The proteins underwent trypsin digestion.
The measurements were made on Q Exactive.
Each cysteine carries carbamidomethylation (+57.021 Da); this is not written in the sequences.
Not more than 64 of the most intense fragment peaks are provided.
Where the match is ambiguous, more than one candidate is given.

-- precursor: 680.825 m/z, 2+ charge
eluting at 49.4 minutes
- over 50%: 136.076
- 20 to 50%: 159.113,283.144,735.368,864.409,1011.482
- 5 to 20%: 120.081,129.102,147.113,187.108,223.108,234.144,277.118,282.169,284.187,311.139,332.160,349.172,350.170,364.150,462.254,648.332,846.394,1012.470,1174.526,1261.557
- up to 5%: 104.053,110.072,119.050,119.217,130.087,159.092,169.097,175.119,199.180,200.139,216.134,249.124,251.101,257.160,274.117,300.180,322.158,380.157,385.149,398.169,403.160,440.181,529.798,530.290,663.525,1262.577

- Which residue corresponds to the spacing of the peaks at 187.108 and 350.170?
  The difference is 163.062, which corresponds to tyrosine (Y), residue mass 163.063.

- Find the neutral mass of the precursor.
  In daltons, 1359.635, from (m/z − 1.00728) × 2.

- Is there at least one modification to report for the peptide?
  No modifications to list.

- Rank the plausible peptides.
  VSYFESWIDSK (99%)

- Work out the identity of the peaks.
  136.076: immonium Y; 1011.482: y8+; 864.409: y7+; 283.144: internal-YF-CO; 159.113: a2+; 735.368: y6+; 120.081: immonium F; 234.144: y2+; 349.172: y3+; 187.108: b2+; 223.108: internal-SY-CO; 332.160: b3-H2O+; 1261.557: y10+; 462.254: y4+; 648.332: y5+; 1174.526: y9+; 1012.470: b8+; 129.102: y1-H2O+; 311.139: internal-YF; 147.113: y1+; 277.118: internal-FE; 364.150: internal-FES; 846.394: y7-H2O+; 350.170: b3+; 274.117: internal-SW; 251.101: internal-SY; 169.097: b2-H2O+; 440.181: internal-YFE; 249.124: internal-FE-CO; 216.134: y2-H2O+; 403.160: internal-ESW; 398.169: internal-SYF; 159.092: immonium W; 385.149: internal-ESW-H2O; 380.157: internal-SYF-H2O; 130.087: y1-NH3+